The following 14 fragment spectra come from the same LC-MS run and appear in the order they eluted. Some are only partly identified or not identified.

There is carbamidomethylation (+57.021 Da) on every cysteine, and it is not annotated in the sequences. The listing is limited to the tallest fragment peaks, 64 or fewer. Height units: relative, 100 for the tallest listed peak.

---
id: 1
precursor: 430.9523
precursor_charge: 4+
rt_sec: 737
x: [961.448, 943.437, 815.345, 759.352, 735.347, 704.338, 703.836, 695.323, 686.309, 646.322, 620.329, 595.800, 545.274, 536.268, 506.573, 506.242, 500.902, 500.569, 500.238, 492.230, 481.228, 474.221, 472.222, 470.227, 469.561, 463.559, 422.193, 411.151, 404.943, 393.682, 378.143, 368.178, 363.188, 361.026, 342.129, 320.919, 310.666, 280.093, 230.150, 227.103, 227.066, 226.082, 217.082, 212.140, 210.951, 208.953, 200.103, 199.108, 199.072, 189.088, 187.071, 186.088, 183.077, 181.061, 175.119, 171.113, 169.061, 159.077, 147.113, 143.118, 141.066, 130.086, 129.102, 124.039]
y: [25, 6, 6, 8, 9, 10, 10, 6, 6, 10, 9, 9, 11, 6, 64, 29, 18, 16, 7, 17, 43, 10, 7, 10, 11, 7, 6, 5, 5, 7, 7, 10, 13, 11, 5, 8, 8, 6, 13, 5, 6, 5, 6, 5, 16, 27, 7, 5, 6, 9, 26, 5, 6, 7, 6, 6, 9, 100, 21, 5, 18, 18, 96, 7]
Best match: DAQDTTKPEDKESEK
Posterior probability: 0.75
Fragment matches: a2 at 159.077 | y1-H2O at 129.102 | y8(2+) at 481.228 | b2 at 187.071 | y8 at 961.448 | y1 at 147.113 | y1-NH3 at 130.086 | y4 at 492.230 | TK internal at 230.150 | y3 at 363.188 | y9(2+) at 545.274 | y12(3+) at 469.561 | y12(2+) isotope at 704.338 | KPED internal at 470.227 | y11(2+) at 646.322 | y6(2+) at 368.178 | y4-H2O at 474.221 | y12(2+) at 703.836 | DT-CO internal at 189.088 | y6 at 735.347 | y5 at 620.329 | y10(2+) at 595.800 | b2-H2O at 169.061 | y5(2+) at 310.666 | y13-NH3(2+) at 759.352 | y8-H2O(2+) at 472.222 | AQ internal at 200.103 | y8-H2O at 943.437 | DT-H2O internal at 199.072 | y12-NH3(2+) at 695.323 | y9-H2O(2+) at 536.268 | DT internal at 217.082 | PE-CO internal at 199.108 | PED internal at 342.129 | PE internal at 227.103 | TK-H2O internal at 212.140

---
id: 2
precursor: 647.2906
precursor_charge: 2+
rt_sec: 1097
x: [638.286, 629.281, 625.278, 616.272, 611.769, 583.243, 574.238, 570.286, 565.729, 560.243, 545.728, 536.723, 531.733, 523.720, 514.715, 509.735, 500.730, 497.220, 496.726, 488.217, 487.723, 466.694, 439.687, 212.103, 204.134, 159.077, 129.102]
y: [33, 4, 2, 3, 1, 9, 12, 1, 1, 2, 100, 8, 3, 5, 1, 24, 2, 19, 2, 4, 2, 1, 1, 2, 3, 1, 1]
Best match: ASATAAVNPGPDGK with a calcium ion in place of two protons (+37.947 Da) (unlocalised)
Posterior probability: 0.35
Fragment matches: p-H2O(2+) at 638.286 | y2 at 204.134 | b3-H2O at 212.103 | y1-H2O at 129.102 | y13(2+) at 611.769 | b2 at 159.077

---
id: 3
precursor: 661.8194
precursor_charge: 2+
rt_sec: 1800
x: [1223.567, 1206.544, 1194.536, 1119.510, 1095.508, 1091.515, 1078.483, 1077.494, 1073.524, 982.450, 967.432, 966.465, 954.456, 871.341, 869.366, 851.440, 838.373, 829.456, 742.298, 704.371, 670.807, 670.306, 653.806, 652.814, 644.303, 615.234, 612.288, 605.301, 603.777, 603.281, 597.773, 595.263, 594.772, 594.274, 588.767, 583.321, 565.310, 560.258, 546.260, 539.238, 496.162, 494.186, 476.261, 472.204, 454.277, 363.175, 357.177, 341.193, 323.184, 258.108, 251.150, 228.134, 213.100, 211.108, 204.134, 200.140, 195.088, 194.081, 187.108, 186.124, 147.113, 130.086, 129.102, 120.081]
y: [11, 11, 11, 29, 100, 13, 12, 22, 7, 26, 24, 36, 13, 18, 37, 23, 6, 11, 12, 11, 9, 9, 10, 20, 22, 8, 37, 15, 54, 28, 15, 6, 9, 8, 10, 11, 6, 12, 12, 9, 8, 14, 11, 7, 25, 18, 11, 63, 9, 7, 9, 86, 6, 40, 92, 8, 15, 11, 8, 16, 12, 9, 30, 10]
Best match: VQEDFVEIHGK + a sodium ion in place of a proton (+21.982 Da) (site open)
Posterior probability: 0.90
Fragment matches: y9 at 1095.508 | y2 at 204.134 | b2 at 228.134 | y3 at 341.193 | y10-NH3(2+) at 603.777 | b2-NH3 at 211.108 | y10(2+) at 612.288 | b7 at 869.366 | y8 at 966.465 | y1-H2O at 129.102 | b9 at 1119.510 | y10-H2O(2+) at 603.281 | b8 at 982.450 | y4 at 454.277 | y9-H2O at 1077.494 | p-H2O(2+) at 652.814 | y2-H2O at 186.124 | HG internal at 195.088 | b4 at 494.186 | a8 at 954.456 | a9 at 1091.515 | y1 at 147.113 | y9-NH3 at 1078.483 | b9(2+) at 560.258 | y5 at 583.321 | y10 at 1223.567 | y10-NH3 at 1206.544 | b3 at 357.177 | y7 at 829.456 | b10(2+) at 588.767 | F immonium at 120.081 | y1-NH3 at 130.086 | y3-H2O at 323.184 | IH internal at 251.150 | a2 at 200.140 | y2-NH3 at 187.108 | QE internal at 258.108 | y5-H2O at 565.310

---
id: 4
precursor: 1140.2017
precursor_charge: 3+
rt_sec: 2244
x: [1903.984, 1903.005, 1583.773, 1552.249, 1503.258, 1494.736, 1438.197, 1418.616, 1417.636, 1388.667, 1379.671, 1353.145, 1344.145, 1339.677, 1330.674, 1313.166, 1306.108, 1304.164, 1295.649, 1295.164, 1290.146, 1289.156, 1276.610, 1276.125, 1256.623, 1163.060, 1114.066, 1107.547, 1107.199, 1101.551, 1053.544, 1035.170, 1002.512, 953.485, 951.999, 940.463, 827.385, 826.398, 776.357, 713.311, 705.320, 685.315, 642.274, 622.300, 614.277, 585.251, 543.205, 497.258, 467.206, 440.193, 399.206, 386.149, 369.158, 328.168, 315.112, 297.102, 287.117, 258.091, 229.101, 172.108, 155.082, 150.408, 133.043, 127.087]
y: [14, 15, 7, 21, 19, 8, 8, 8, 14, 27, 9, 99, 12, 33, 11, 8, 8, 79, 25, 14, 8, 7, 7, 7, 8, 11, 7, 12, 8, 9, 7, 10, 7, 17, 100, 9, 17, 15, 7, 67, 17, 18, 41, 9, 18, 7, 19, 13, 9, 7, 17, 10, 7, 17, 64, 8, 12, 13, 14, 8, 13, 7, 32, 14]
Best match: GPCPMVAPGPEGPST[+79.9663]PRSQGPQVILGGSEGHGAR via the M+1 peak
Posterior probability: 0.55
Competing matches: GPCPMVAPGPEGPS[+79.9663]TPRSQGPQVILGGSEGHGAR via the M+1 peak [0.30]
Same sequence; the site is what is uncertain.
Fragment matches (top candidate): y19(2+) at 951.999 | b27(2+) at 1353.145 | b7 at 713.311 | b3 at 315.112 | b6 at 642.274 | y28-H3PO4(2+) at 1339.677 | C(cam) immonium at 133.043 | y28(2+) at 1388.667 | y31(2+) at 1552.249 | y31-H3PO4(2+) at 1503.258 | b5 at 543.205 | a6 at 614.277 | a7 at 685.315 | PMVA internal at 399.206 | y9 at 827.385 | PMV internal at 328.168 | y19 at 1903.005 | a2 at 127.087 | b15-H3PO4 at 1417.636 | PM internal at 229.101 | b2 at 155.082 | y5 at 497.258 | PC internal at 258.091 | a3 at 287.117 | y23(2+) at 1163.060 | y31(3+) at 1035.170 | y10 at 940.463 | y28-H2O(2+) at 1379.671 | p-H3PO4(3+) at 1107.199 | y29(2+) at 1438.197 | b3-H2O at 297.102 | y11 at 1053.544 | y23-H3PO4(2+) at 1114.066 | PCPMV internal at 585.251

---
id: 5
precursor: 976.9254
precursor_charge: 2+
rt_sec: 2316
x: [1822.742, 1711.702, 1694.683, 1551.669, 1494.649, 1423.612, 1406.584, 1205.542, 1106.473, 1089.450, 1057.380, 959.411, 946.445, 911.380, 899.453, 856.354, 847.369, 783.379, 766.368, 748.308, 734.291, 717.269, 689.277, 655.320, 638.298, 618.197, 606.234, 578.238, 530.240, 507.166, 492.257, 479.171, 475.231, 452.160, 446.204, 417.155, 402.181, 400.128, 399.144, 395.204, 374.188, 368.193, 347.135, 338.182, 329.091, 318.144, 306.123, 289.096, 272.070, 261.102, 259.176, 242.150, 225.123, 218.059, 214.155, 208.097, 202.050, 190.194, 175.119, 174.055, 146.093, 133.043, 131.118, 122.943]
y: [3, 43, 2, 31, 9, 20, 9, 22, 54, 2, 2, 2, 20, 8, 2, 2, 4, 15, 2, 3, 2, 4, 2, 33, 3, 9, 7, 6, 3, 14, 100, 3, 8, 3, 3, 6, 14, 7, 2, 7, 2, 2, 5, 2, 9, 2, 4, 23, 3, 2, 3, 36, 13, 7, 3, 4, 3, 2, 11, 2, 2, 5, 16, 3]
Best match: IQCGAW[+31.9898]VCYQYPGYR
Posterior probability: 0.90
Modified residues: dioxidation on W6
Calculated monoisotopic mass: 1951.8345 Da
Bond coverage: 13 of 14
Fragment matches: y4 at 492.257 | y8 at 1106.473 | y13 at 1711.702 | b2 at 242.150 | y5 at 655.320 | y12 at 1551.669 | QC internal at 289.096 | y9 at 1205.542 | y7 at 946.445 | y10 at 1423.612 | y6 at 783.379 | b3 at 402.181 | CGAW[+31.9898] internal at 507.166 | b2-NH3 at 225.123 | y1 at 175.119 | y11 at 1494.649 | y10-NH3 at 1406.584 | y4-NH3 at 475.231 | CG internal at 218.059 | y3 at 395.204 | QCGA internal at 417.155 | C(cam) immonium at 133.043 | GAW[+31.9898] internal at 347.135 | b7 at 847.369 | CYQ internal at 452.160 | y14-NH3 at 1822.742 | GAW[+31.9898]V internal at 446.204 | b5 at 530.240 | y5-NH3 at 638.298 | b6 at 748.308 | a2 at 214.155 | y13-NH3 at 1694.683 | a3 at 374.188 | W[+31.9898]V internal at 318.144 | y8-NH3 at 1089.450 | y2 at 338.182 | y13(2+) at 856.354 | QC-CO internal at 261.102

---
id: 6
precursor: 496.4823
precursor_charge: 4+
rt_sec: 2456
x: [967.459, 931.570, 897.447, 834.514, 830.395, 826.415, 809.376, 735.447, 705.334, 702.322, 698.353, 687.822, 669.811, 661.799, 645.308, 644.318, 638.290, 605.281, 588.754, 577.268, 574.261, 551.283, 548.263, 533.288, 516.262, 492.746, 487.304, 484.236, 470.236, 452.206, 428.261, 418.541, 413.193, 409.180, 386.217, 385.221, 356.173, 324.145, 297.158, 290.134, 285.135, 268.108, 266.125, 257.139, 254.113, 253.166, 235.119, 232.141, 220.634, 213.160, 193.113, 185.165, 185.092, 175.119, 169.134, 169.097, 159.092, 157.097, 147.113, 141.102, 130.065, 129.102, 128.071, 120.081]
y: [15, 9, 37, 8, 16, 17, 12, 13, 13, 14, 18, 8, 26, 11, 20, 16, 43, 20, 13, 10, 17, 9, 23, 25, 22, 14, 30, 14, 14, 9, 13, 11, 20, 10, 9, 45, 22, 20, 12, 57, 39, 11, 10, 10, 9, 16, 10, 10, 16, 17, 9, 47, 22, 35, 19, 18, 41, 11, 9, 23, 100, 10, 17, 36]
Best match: IRDMQWHQWGAFHPSS
Posterior probability: 0.75
Fragment matches: y3 at 290.134 | b3 at 385.221 | W immonium at 159.092 | F immonium at 120.081 | b10(2+) at 669.811 | b8(2+) at 548.263 | AFH internal at 356.173 | b4 at 516.262 | GAFH internal at 413.193 | y6 at 645.308 | y5 at 574.261 | b5 at 644.318 | b6 at 830.395 | b2-NH3 at 253.166 | b7 at 967.459 | b7(2+) at 484.236 | y7 at 702.322 | b11(2+) at 705.334 | y11-NH3(2+) at 661.799 | y4-H2O at 409.180 | y10(2+) at 577.268 | QWH internal at 452.206 | b3(2+) at 193.113

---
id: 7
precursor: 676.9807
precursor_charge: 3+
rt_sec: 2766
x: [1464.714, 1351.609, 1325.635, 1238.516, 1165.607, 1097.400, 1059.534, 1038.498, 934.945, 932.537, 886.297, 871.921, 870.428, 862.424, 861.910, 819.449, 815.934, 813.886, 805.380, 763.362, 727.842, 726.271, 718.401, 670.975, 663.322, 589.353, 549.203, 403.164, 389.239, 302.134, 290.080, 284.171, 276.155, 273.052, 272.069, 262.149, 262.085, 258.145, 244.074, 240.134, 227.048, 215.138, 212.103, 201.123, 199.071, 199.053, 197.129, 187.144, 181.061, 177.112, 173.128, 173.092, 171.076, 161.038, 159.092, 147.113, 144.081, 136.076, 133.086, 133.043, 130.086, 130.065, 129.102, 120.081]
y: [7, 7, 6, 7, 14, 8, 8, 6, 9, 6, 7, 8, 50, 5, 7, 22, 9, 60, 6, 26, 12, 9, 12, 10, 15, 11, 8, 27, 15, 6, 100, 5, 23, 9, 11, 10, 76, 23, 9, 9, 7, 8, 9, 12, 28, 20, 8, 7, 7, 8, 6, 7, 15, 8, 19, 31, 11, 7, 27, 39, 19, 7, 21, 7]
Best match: CELTAECPNLTESLLEK and a sodium ion in place of a proton (+21.982 Da), position not fixed by the fragments
Posterior probability: 0.90
Fragment matches: b2 at 290.080 | a2 at 262.085 | y14(2+) at 813.886 | y15(2+) at 870.428 | a1 at 133.043 | y1 at 147.113 | b3 at 403.164 | y13(2+) at 763.362 | y2-H2O at 258.145 | y2 at 276.155 | y7 at 819.449 | y1-H2O at 129.102 | y1-NH3 at 130.086 | y3 at 389.239 | y6 at 718.401 | SL internal at 201.123 | y12(2+) at 727.842 | b2-H2O at 272.069 | y5 at 589.353 | p-H2O(3+) at 670.975 | PN internal at 212.103 | y16(2+) at 934.945 | b6 at 726.271 | b9 at 1097.400 | LT-H2O internal at 197.129 | LT internal at 215.138 | LT-CO internal at 187.144 | b7 at 886.297 | y15-NH3(2+) at 861.910 | TA internal at 173.092 | y14-NH3(2+) at 805.380 | y8 at 932.537 | SL-CO internal at 173.128

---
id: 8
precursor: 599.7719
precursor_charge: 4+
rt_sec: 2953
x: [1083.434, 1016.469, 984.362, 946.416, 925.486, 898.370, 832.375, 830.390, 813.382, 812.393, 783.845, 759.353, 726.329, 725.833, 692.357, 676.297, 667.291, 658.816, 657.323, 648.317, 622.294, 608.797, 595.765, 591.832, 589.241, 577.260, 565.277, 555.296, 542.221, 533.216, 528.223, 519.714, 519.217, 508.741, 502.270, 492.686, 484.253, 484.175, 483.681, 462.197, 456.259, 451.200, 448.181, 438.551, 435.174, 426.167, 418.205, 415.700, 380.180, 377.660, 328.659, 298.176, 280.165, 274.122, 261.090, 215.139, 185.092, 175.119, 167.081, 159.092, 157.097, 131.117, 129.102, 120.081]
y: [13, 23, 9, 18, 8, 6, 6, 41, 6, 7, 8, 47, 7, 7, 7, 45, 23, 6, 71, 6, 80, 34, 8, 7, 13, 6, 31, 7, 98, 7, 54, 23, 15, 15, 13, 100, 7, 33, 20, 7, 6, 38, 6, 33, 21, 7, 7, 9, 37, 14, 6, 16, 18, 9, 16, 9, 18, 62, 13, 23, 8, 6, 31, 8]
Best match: not identified

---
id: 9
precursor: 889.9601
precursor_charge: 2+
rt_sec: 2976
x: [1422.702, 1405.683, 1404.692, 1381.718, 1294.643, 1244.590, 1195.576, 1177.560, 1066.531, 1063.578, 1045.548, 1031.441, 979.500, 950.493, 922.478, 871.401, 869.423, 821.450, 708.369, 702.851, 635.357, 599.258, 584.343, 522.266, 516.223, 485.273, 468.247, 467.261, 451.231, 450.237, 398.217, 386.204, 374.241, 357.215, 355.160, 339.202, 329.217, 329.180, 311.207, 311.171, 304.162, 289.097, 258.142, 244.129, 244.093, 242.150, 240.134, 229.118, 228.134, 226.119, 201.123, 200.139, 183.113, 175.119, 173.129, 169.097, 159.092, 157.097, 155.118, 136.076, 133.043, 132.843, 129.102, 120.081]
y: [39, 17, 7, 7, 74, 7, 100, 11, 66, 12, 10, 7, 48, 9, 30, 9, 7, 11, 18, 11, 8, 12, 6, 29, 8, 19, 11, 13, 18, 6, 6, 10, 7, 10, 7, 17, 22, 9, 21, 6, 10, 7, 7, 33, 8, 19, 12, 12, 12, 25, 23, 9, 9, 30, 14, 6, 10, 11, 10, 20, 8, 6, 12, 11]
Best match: VGSIQVESGPW[+3.9949]LAFER
Posterior probability: 0.85
Modified residues: oxidation to kynurenine on W11
Calculated monoisotopic mass: 1777.8999 Da
Bond coverage: 13 of 15
Fragment matches: y10 at 1195.576 | y11 at 1294.643 | y9 at 1066.531 | y8 at 979.500 | y12 at 1422.702 | b3 at 244.129 | y7 at 922.478 | y1 at 175.119 | y4 at 522.266 | b3-H2O at 226.119 | SI internal at 201.123 | a4 at 329.217 | b5 at 485.273 | IQ internal at 242.150 | y3 at 451.231 | b4-H2O at 339.202 | y12-NH3 at 1405.683 | SI-CO internal at 173.129 | b5-H2O at 467.261 | QV internal at 228.134 | a2 at 129.102 | VE internal at 229.118 | F immonium at 120.081 | b5-NH3 at 468.247 | y10-H2O at 1177.560 | y12-H2O(2+) at 702.851 | b2 at 157.097 | y2 at 304.162 | GSIQ internal at 386.204 | W immonium at 159.092 | b4 at 357.215 | QV-CO internal at 200.139 | SI-H2O internal at 183.113 | SIQ internal at 329.180 | y5 at 635.357 | y12-H2O at 1404.692 | SIQ-H2O internal at 311.171 | b6 at 584.343

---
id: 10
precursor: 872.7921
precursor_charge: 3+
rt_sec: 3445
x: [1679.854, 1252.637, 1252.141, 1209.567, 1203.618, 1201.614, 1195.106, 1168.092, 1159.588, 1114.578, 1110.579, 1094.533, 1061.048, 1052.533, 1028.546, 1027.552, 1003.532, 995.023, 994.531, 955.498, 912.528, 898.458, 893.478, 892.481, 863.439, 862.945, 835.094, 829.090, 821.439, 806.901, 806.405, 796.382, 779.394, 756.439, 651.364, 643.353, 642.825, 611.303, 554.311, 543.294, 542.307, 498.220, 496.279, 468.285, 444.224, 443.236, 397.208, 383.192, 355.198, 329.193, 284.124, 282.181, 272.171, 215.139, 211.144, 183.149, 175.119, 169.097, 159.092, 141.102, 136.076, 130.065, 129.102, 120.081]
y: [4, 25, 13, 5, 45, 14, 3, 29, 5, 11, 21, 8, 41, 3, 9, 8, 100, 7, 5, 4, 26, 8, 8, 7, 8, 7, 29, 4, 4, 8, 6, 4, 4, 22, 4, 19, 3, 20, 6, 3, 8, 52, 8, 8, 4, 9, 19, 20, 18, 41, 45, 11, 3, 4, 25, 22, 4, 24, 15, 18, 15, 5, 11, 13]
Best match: unidentified

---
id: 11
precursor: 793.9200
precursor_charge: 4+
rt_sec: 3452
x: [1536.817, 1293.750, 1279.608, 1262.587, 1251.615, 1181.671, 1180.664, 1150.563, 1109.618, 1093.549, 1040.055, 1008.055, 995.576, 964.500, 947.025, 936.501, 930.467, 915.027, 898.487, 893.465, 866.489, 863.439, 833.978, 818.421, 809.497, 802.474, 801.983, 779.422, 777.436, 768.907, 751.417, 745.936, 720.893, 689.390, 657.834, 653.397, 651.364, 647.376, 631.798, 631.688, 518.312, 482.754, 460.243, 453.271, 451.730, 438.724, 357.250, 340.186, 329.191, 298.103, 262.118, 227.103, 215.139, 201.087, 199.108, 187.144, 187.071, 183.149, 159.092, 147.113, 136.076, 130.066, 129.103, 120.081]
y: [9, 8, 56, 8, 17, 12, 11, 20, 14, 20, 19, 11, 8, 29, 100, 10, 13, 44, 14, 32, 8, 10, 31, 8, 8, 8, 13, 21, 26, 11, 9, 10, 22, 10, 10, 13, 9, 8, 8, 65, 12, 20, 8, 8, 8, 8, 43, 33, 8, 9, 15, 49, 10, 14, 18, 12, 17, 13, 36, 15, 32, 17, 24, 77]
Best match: FRTLNFNAEGEPELLM[+15.9949]LANWRPAQPLK via the M+1 peak
Posterior probability: 0.99
Modified residues: oxidation on M16
Calculated monoisotopic mass: 3170.6335 Da
Bond coverage: 18 of 26
Fragment matches: y16(2+) at 947.025 | F immonium at 120.081 | y16(3+) at 631.688 | b11 at 1279.608 | EP internal at 227.103 | y16-CH4SO(2+) at 915.027 | y3 at 357.250 | W immonium at 159.092 | PEL internal at 340.186 | b7 at 893.465 | y14(2+) at 833.978 | b8 at 964.500 | y13(2+) at 777.436 | y1-H2O at 129.103 | y12(2+) at 720.893 | b6 at 779.422 | b9 at 1093.549 | b8(2+) at 482.754 | b10 at 1150.563 | y18(2+) at 1040.055 | EP-CO internal at 199.108 | EG internal at 187.071 | b21-NH3(2+) at 1251.615 | y1 at 147.113 | NF internal at 262.118 | y9 at 1109.618 | AE internal at 201.087 | y14-CH4SO(2+) at 801.983 | y6 at 653.397 | y10 isotope at 1181.671 | b4 at 518.312 | TL-CO internal at 187.144 | y10 at 1180.664 | y18-CH4SO(2+) at 1008.055 | TL internal at 215.139 | a8 at 936.501 | b11-NH3(2+) at 631.798 | y11(2+) at 647.376 | y7 at 809.497 | PELL internal at 453.271 | b11-NH3 at 1262.587 | y11 at 1293.750 | b7-NH3(2+) at 438.724 | y8 at 995.576

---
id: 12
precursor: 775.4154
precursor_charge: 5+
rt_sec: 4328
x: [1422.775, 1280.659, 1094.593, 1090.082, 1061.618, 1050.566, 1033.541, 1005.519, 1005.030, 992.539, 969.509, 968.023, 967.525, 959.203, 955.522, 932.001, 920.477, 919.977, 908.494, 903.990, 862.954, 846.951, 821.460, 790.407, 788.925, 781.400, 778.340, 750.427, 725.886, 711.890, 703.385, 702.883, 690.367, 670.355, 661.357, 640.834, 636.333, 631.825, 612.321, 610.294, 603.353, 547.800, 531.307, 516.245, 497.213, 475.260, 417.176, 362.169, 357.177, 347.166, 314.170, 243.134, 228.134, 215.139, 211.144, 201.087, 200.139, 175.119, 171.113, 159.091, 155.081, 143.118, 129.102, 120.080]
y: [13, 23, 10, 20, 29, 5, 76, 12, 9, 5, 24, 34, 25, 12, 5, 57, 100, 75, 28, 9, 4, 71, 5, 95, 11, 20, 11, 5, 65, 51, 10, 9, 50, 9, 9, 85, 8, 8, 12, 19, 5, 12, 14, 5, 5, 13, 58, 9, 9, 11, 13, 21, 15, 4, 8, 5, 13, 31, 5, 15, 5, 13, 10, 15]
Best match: SGTHNIKPLLPYTPGFDVAGIIEAVGESVSAFKKGDR via the M+2 peak
Posterior probability: 0.99
Modified residues: none
Calculated monoisotopic mass: 3870.0316 Da
Bond coverage: 23 of 36
Fragment matches: b17(2+) isotope at 920.477 | y15(2+) at 790.407 | y12(2+) at 640.834 | b20(2+) at 1033.541 | b17(2+) at 919.977 | y16(2+) at 846.951 | y14(2+) at 725.886 | PGFD internal at 417.176 | y18(2+) at 932.001 | b13(2+) at 711.890 | y13(2+) at 690.367 | y19(2+) isotope at 968.023 | y1 at 175.119 | b10 at 1061.618 | y8 at 908.494 | y19(2+) at 967.525 | b18(2+) at 969.509 | y12 at 1280.659 | IE internal at 243.134 | y15-H2O(2+) at 781.400 | b21(2+) at 1090.082 | b6 at 610.294 | y4(3+) at 159.091 | NI internal at 228.134 | F immonium at 120.080 | b10(2+) at 531.307 | IEA internal at 314.170 | b13 at 1422.775 | VA-CO internal at 143.118 | NI-CO internal at 200.139 | y4 at 475.260 | y11(2+) at 612.321 | y10(2+) at 547.800 | b15(2+) at 788.925 | y3 at 347.166 | y10 at 1094.593 | b13-NH3(2+) at 703.385 | b13-H2O(2+) at 702.883 | PYT internal at 362.169 | EAVG internal at 357.177 | b19(2+) at 1005.030 | b19(3+) at 670.355 | y12-H2O(2+) at 631.825 | PL internal at 211.144 | VA internal at 171.113 | EA internal at 201.087 | b5 at 497.213 | y5 at 603.353 | PYTPG internal at 516.245 | y6 at 750.427 | y7 at 821.460 | PG internal at 155.081 | IE-CO internal at 215.139

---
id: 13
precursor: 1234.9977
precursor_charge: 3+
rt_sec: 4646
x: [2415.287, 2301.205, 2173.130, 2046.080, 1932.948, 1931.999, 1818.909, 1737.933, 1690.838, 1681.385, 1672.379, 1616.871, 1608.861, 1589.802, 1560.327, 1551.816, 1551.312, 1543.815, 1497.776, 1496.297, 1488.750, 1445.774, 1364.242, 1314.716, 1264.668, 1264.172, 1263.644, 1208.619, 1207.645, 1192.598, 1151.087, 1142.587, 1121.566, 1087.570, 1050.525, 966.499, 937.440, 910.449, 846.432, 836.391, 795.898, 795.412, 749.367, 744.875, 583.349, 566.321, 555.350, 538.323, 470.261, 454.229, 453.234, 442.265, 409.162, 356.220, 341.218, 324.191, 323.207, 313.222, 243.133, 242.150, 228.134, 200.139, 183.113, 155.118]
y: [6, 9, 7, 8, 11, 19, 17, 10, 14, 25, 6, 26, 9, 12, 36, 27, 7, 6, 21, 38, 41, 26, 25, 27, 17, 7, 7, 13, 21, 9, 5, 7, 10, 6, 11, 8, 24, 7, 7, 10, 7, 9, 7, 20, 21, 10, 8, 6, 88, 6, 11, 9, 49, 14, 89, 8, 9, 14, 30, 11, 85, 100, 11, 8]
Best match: NLLEIQTYVTILQQIIQTTPQAAAITSGMREEK via the M+1 peak
Posterior probability: 0.99
Modified residues: none
Calculated monoisotopic mass: 3700.9710 Da
Bond coverage: 24 of 32
Fragment matches: a2 at 200.139 | b3 at 341.218 | b4 at 470.261 | b2 at 228.134 | y14 at 1488.750 | y27(2+) at 1496.297 | y28(2+) at 1560.327 | LE internal at 243.133 | y24(2+) at 1314.716 | y28-NH3(2+) at 1551.816 | y29(2+) at 1616.871 | y26(2+) at 1445.774 | y30(2+) at 1681.385 | y25(2+) at 1364.242 | y8 at 937.440 | y22(2+) at 1207.645 | b5 at 583.349 | y14(2+) at 744.875 | y18 at 1931.999 | y17 at 1818.909 | y23(2+) isotope at 1264.668 | a3 at 313.222 | y16 at 1690.838 | LLE internal at 356.220 | y15 at 1589.802 | IQ internal at 242.150 | b4-NH3 at 453.234 | y9 at 1050.525 | y7 at 836.391 | y10 at 1121.566 | y31(2+) at 1737.933 | b5-NH3 at 566.321 | a4 at 442.265 | b3-H2O at 323.207 | y15(2+) at 795.412 | y11 at 1192.598 | y21 at 2301.205 | a5 at 555.350 | y18(2+) at 966.499 | b3-NH3 at 324.191 | y23(2+) at 1264.172 | y12 at 1263.644 | y6 at 749.367 | y21-NH3(2+) at 1142.587 | y20 at 2173.130 | y28-H2O(2+) at 1551.312 | y30-H2O(2+) at 1672.379 | y21(2+) at 1151.087

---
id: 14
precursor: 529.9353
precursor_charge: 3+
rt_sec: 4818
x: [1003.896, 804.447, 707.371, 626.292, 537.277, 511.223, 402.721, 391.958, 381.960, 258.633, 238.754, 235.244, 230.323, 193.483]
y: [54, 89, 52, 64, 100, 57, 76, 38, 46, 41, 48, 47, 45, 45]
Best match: PVDWGAASPAVQSFR
Posterior probability: 0.90
Modified residues: none
Calculated monoisotopic mass: 1586.7841 Da
Bond coverage: 3 of 14
Fragment matches: y4 at 537.277 | y7(2+) at 402.721 | b6 at 626.292

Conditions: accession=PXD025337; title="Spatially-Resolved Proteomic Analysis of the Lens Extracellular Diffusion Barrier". Biological source: Bos taurus. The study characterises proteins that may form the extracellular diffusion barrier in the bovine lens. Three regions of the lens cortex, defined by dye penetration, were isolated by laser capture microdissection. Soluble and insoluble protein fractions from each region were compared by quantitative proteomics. Recorded for this sample: material: lens cortex (laser capture microdissected). Proteins were subjected to digestion with trypsin. Instrument and fragmentation method: Q Exactive Plus, HCD.